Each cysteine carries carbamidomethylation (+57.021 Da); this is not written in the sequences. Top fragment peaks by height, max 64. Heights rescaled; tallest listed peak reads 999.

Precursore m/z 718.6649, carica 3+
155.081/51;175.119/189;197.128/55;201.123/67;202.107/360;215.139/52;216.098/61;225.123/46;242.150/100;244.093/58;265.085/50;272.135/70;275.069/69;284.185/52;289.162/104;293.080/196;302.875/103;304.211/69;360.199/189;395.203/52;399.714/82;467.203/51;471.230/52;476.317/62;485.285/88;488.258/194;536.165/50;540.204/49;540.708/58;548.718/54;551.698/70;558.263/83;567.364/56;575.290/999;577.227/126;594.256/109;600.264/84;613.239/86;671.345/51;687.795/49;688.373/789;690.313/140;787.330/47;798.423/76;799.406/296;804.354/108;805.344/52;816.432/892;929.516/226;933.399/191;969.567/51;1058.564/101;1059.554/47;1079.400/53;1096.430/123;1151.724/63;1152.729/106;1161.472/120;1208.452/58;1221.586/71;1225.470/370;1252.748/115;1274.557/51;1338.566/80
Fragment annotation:
m/z 175.119: y1 +R
m/z 289.162: y2 +N
m/z 360.199: y3 +A
m/z 488.258: y4 +Q
m/z 575.290: y5 +S
m/z 688.373: y6 +L
m/z 816.432: y7 +Q
m/z 929.516: y8 +I
m/z 1058.564: y9 +E
m/z 1221.586: y10 +M[+31.9898]
m/z 577.227: b5
m/z 690.313: b6 +L
m/z 804.354: b7 +N
m/z 933.399: b8 +E
m/z 467.203: b8^2
m/z 1096.430: b9 +M[+31.9898]
m/z 548.718: b9^2
m/z 1225.470: b10 +E
m/z 613.239: b10^2
m/z 1338.566: b11 +I
m/z 272.135: y2-NH3
m/z 471.230: y4-NH3
m/z 558.263: y5-NH3
m/z 671.345: y6-NH3
m/z 798.423: y7-H2O
m/z 799.406: y7-NH3
m/z 399.714: y7-H2O^2
m/z 787.330: b7-NH3
m/z 1079.400: b9-NH3
m/z 540.204: b9-NH3^2
m/z 1161.472: b10-CH4SO
m/z 1208.452: b10-NH3
m/z 1274.557: b11-CH4SO
m/z 201.123: internal LS
m/z 216.098: internal SQ
m/z 242.150: internal IQ
m/z 244.093: internal NE
m/z 265.085: internal EM[+31.9898]-CO
m/z 275.069: internal EM[+31.9898]-H2O
m/z 293.080: internal EM[+31.9898]
m/z 536.165: internal NEM[+31.9898]E
m/z 540.708: b9-NH3^2 isotope
Putative IDs:
1. KM[+15.9949]EGDLNEM[+31.9898]EIQLSQANR (prob. 0.90)
Calculated monoisotopic mass: 2152.9729 Da | Precursor mass error: -0.0 ppm | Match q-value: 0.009 | Observed mass: 2152.973 Da | Residues the ladder does not order: K1-D5

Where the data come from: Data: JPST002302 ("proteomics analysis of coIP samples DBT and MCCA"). The sample analysed here came from Mus musculus. Sample details: treatment: IgG control pull-down. Peptides were generated by digestion with trypsin. Fragmentation: HCD; instrument: Q Exactive.